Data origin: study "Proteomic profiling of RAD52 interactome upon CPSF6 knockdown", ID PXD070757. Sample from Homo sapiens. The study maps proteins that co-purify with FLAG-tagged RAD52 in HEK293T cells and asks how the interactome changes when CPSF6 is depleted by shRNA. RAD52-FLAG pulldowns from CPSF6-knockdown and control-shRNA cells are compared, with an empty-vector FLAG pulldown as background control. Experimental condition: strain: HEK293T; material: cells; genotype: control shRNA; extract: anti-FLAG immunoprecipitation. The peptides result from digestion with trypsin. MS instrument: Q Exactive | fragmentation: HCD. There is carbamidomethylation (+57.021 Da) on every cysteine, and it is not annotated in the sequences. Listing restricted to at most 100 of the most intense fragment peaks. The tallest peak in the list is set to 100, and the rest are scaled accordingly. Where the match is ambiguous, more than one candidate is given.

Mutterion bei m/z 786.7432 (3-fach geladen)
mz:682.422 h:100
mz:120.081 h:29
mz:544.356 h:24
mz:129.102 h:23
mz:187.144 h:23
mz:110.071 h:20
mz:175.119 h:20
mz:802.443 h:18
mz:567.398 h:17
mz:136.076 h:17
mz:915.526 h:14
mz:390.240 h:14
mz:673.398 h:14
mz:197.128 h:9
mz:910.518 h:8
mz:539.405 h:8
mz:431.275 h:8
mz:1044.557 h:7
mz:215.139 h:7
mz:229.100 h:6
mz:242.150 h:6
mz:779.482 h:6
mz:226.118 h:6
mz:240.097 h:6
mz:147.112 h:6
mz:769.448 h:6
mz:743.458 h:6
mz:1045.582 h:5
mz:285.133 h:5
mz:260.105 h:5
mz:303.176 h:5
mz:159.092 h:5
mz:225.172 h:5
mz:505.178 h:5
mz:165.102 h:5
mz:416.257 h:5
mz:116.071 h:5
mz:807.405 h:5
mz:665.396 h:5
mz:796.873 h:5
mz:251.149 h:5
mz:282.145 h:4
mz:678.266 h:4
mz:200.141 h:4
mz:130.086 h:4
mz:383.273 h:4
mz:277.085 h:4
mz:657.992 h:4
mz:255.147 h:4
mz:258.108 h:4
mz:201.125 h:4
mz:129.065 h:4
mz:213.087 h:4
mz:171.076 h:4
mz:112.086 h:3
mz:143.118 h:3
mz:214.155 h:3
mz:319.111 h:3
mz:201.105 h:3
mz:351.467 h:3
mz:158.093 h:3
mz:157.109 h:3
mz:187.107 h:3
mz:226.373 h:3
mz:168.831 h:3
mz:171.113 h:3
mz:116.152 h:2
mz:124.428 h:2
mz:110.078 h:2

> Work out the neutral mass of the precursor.
(m/z − 1.00728) × 3 = 2357.208 Da.

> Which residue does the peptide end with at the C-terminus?
K (lysine).

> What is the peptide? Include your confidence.
1) RLLALDPMM(ox)EQEIEEIRQK (confidence 95%)

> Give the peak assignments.
b6 at 682.422; y4 at 544.356; y1-H2O at 129.102; y6 at 802.443; b5 at 567.398; y7 at 915.526; b7 2+ at 390.240; y5 at 673.398; b8 at 910.518; a5 at 539.405; y3 at 431.275; y8 at 1044.557; int PM at 229.100; b7 at 779.482; int EQ-H2O at 240.097; y1 at 147.112; int PMM(ox)E at 505.178; b6-NH3 at 665.396; y1-NH3 at 130.086; b3 at 383.273; int M(ox)E at 277.085; int EQ at 258.108; int DP at 213.087; immonium R-NH3 at 112.086; int PM-CO at 201.105

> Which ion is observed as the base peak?
That peak, m/z 682.422, is b6: the first 6 residues (RLLALD), charge 1+.

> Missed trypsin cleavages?
It contains 2, located after R1 and R17.

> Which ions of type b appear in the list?
b3, b5, b6, b7 and b8.

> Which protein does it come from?
Serine/threonine-protein kinase 4 (STK4, Q13043), residues 447 to 465.